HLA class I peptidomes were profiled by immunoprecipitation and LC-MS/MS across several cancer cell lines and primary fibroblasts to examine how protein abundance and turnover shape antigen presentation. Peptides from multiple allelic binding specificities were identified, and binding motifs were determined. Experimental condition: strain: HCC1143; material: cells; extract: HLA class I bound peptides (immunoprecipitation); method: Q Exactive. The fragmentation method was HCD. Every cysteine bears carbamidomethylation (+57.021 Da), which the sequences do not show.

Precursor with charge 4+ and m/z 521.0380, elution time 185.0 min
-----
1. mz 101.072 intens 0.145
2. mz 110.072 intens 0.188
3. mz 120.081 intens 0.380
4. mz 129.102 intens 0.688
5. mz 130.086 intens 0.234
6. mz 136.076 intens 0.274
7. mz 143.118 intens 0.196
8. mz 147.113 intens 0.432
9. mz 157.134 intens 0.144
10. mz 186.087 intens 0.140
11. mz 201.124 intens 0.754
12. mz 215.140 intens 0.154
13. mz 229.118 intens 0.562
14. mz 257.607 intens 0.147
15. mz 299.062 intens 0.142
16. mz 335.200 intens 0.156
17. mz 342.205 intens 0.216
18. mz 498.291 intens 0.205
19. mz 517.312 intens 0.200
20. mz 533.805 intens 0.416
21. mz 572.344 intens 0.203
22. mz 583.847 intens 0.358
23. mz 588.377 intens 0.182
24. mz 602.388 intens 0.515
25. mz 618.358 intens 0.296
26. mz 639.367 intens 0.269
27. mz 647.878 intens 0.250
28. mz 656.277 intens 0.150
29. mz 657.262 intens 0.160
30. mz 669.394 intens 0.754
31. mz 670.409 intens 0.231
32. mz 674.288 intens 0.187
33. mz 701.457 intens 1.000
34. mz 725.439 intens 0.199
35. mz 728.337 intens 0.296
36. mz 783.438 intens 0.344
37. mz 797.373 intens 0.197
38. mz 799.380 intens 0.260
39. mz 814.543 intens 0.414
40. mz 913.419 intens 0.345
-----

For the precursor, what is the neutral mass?
Evaluating 4 × (m/z − 1.00728) gives 2080.123 Da.

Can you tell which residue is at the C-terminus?
Lysine, written K.

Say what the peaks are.
147.11 [y1 +K] | 572.34 [y5] | 669.39 [y6 +P] | 335.20 [y6²⁺] | 783.44 [y7 +N] | 342.21 [y9³⁺ +LK] | 583.85 [y11²⁺ +AA] | 647.88 [y12²⁺ +Q] | 517.31 [y15³⁺ +AAL] | 186.09 [b2 +QG] | 674.29 [b7] | 129.10 [y1-H2O] | 130.09 [y1-NH3] | 639.37 [y12-NH3²⁺] | 656.28 [b7-H2O] | 657.26 [b7-NH3] | 101.07 [a1]

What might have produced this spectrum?
QGNMTAALQAALKNPPINTK
Match confidence: confident, 99%

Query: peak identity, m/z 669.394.
The peak at m/z 669.394 is the ion y6, which here means the last 6 residues (PPINTK), charge 1+.

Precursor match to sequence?
A theoretical m/z of 521.0348 puts the error at +6.2 ppm.

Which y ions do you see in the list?
y1, y5, y6, y7, y9, y11, y12 and y15.